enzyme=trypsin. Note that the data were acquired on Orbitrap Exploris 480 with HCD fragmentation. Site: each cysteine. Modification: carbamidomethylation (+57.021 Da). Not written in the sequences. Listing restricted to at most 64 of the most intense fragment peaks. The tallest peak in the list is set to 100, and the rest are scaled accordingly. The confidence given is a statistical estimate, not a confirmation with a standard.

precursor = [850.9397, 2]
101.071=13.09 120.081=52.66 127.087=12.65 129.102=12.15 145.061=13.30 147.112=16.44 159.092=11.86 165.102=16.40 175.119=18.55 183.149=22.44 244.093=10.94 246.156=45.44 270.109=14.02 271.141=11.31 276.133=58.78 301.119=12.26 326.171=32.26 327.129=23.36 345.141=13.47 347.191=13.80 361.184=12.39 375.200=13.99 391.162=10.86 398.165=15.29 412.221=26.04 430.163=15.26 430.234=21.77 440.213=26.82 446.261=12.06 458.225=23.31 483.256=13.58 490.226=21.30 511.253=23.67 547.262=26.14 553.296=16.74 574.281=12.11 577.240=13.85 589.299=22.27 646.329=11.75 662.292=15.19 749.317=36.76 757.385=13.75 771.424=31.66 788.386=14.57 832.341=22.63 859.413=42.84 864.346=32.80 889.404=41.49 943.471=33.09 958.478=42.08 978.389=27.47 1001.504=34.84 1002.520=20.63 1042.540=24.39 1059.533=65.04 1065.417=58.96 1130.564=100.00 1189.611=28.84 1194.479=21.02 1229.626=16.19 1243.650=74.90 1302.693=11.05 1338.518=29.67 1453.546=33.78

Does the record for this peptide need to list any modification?
Nope.

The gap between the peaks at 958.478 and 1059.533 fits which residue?
The spacing comes out at 101.055. That corresponds to threonine (T), residue mass 101.048.

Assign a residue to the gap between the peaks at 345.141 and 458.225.
The spacing of 113.084 matches leucine or isoleucine (L/I), whose residue mass is 113.084.

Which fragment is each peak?
y1 +K = 147.11, y5 = 574.28, y7 +DV = 788.39, y8 +A = 859.41, y9 +V = 958.48, y10 +T = 1059.53, y11 +A = 1130.56, y12 +L = 1243.65, b4 = 345.14, b5 +I = 458.23, y1-H2O = 129.10, b3-H2O = 270.11, b4-H2O = 327.13, b5-H2O = 440.21, b6-H2O = 553.30

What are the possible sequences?
1. EGTGILATVADVTDNPK | high

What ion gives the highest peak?
The peak at m/z 1130.564 is y11: the last 11 residues (ATVADVTDNPK), charge 1+.

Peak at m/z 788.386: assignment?
The peak at m/z 788.386 is y7: the last 7 residues (DVTDNPK), charge 1+.

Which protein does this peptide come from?
Lipoprotein (pRL90303, Q1M8D9, Rhizobium johnstonii), residues 169 to 185 (other genes whose proteins hold it: 4).